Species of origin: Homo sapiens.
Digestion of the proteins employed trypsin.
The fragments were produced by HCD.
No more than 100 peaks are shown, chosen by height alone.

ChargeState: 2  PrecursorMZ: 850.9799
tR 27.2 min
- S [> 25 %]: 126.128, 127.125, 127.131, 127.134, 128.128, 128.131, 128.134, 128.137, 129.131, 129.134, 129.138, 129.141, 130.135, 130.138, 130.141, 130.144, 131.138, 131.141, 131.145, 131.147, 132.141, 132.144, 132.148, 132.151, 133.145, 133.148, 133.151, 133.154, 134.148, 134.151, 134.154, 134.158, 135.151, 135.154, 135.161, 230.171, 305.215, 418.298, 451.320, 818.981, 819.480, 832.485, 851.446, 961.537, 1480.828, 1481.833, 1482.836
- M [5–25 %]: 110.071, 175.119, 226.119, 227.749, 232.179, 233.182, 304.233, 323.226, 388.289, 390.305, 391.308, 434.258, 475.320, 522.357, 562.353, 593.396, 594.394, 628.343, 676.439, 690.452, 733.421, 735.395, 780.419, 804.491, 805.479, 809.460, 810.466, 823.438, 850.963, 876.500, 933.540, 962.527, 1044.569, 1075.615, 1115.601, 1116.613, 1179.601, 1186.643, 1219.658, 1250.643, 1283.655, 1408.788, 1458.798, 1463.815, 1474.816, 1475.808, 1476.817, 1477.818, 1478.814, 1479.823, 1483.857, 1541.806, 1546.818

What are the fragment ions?
y1+ +K[+304.2071] = 451.320, y2+ +A = 522.357, y3+ +A = 593.396, y10+ = 1283.655, b1+ +[+304.2071]-I = 418.298, b2+ +G = 475.320, b3+ +S = 562.353, b5+ +NG = 733.421, b6+ +V = 832.485, b7+ +E = 961.537, b9+ +M[+15.9949]A = 1179.601, b10+ +A = 1250.643, y5-CH4SO+ = 805.479, y10-CH4SO+ = 1219.658, b8-CH4SO+ = 1044.569, b9-CH4SO+ = 1115.601, b10-CH4SO+ = 1186.643, a1+ = 390.305, a6+ = 804.491, a7+ = 933.540, precursor-CH4SO++ = 818.981, intact tag = 305.215, tag reporter = 126.128, tag reporter = 127.125, tag reporter = 127.131, tag reporter = 127.134, tag reporter = 128.128, tag reporter = 128.131, tag reporter = 128.134, tag reporter = 128.137, tag reporter = 129.131, tag reporter = 129.134, tag reporter = 129.138, tag reporter = 129.141, tag reporter = 130.135, tag reporter = 130.138, tag reporter = 130.141, tag reporter = 130.144, tag reporter = 131.138, tag reporter = 131.141, tag reporter = 131.145, tag reporter = 131.147, tag reporter = 132.141, tag reporter = 132.144, tag reporter = 132.148, tag reporter = 132.151, tag reporter = 133.145, tag reporter = 133.148, tag reporter = 133.151, tag reporter = 133.154, tag reporter = 134.148, tag reporter = 134.151, tag reporter = 134.154, tag reporter = 134.158, tag reporter = 135.151, tag reporter = 135.154, tag reporter = 135.161, a1+ isotope = 391.308, precursor-CH4SO++ isotope = 819.480, b9-CH4SO+ isotope = 1116.613

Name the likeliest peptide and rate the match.
[+304.2071]-IGSNGVEM[+15.9949]AAK[+304.2071]
Estimated confidence: 0.99